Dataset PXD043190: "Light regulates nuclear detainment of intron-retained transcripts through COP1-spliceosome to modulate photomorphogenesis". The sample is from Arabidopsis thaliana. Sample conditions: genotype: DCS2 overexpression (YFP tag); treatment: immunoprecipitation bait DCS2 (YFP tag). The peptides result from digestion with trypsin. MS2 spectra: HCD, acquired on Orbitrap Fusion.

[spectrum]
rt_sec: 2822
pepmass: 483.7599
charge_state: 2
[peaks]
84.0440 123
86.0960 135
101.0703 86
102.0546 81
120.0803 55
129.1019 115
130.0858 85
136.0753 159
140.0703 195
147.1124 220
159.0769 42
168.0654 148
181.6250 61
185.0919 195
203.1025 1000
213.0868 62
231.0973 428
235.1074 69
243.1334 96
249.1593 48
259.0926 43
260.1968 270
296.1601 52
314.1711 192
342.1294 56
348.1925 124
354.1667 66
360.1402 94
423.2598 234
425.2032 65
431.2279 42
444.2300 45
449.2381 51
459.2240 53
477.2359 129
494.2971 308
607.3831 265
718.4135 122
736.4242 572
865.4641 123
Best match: TEELSFIK, 0.50 or TELESFIK, 0.20
These differ by one swap of neighbours.
Measured neutral mass: 965.505 Da
Interpreted peaks (top candidate): a2 at 203.1025; y6 at 736.4242; b2 at 231.0973; y4 at 494.2971; y2 at 260.1968; y5 at 607.3831; y1 at 147.1124; imm. L/I at 86.0960; int(ELSF) at 477.2359; int(LSF) at 348.1925; imm. E-H2O at 84.0440; y7 at 865.4641; y6-H2O at 718.4135; y1-H2O at 129.1019; int(EL) at 243.1334; b3 at 360.1402; y1-NH3 at 130.0858; imm. E at 102.0546; int(SF) at 235.1074; b2-H2O at 213.0868; b3-H2O at 342.1294; imm. F at 120.0803; int(EE) at 259.0926